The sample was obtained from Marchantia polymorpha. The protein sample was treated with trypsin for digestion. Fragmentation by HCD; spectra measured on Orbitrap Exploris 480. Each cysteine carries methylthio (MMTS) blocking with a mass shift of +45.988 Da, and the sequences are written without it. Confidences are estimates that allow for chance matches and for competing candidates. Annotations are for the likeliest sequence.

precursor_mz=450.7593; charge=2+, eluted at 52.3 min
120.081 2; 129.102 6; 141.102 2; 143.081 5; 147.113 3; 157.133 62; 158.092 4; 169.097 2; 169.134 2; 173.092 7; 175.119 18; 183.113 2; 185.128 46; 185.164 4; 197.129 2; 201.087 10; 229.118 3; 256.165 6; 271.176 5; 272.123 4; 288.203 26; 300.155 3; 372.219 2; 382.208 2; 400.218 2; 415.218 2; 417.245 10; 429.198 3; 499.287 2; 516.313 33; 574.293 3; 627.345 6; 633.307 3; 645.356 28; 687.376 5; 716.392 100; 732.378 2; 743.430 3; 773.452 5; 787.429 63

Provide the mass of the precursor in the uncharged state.
In daltons, 899.504, from (m/z − 1.00728) × 2.

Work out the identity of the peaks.
143.081 [int AA] | 157.133 [a_2] | 158.092 [y_1-NH3] | 173.092 [int AE-CO] | 175.119 [y_1] | 185.128 [b_2] | 201.087 [int AE] | 229.118 [int EV] | 256.165 [b_3] | 271.176 [y_2-NH3] | 272.123 [int AAE] | 288.203 [y_2] | 300.155 [int AEV] | 400.218 [y_3-NH3] | 417.245 [y_3] | 429.198 [int AEVE] | 499.287 [y_4-NH3] | 516.313 [y_4] | 627.345 [y_5-H2O] | 645.356 [y_5] | 716.392 [y_6] | 787.429 [y_7]

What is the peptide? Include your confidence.
LAAEVELR
Posterior probability: 99%

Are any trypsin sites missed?
No site was missed.